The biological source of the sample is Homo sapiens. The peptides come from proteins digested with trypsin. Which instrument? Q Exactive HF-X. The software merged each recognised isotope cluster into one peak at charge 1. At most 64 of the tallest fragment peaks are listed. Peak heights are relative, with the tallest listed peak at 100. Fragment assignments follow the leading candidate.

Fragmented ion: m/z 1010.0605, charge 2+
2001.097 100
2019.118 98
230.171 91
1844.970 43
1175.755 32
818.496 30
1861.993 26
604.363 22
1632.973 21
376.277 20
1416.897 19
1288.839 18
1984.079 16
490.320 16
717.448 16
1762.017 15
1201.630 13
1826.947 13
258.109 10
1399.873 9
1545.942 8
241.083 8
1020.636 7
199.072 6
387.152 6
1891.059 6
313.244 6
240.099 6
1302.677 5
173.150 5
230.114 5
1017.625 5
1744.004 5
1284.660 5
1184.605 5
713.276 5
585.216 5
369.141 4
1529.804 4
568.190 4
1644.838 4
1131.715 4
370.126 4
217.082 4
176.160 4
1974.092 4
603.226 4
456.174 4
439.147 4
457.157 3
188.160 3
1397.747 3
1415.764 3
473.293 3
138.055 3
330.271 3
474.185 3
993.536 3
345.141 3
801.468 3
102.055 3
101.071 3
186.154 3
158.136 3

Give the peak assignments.
y1 +K[TMT6plex] (376.277), y2 +N (490.320), y3 +N (604.363), y4 +L (717.448), y5 +T (818.496), y6 +K[TMT6plex] (1175.755), y7 +I (1288.839), y8 +Q (1416.897), y9 +E (1545.942), y10 +S (1632.973), y11 +E (1762.017), y12 +E (1891.059), b2 +QE (258.109), b3 +E (387.152), b4 +S (474.185), b5 +E (603.226), b8 +QIK[TMT6plex] (1201.630), b9 +T (1302.677), b10 +L (1415.764), b11 +N (1529.804), y2-NH3 (473.293), y5-NH3 (801.468), y8-NH3 (1399.873), y11-H2O (1744.004), b2-H2O (240.099), b2-NH3 (241.083), b3-H2O (369.141), b3-NH3 (370.126), b4-H2O (456.174), b4-NH3 (457.157), b5-H2O (585.216), b6-H2O (713.276), b8-NH3 (1184.605), b9-H2O (1284.660), b10-H2O (1397.747), a1 (101.071), a2 (230.114), p (2019.118), int ES-H2O (199.072), int ES (217.082), int SEQ (345.141), imm E (102.055), cleaved tag (230.171)

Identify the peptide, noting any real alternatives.
QEESEQIK[TMT6plex]TLNNK[TMT6plex]
How sure: 99%
Other contenders: n/a

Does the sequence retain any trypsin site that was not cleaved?
Cleavage was missed after K8, for a total of 1.

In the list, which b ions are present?
b2, b3, b4, b5, b8, b9, b10 and b11.

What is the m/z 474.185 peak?
m/z 474.185: b4, the first 4 residues (QEES), charge 1+.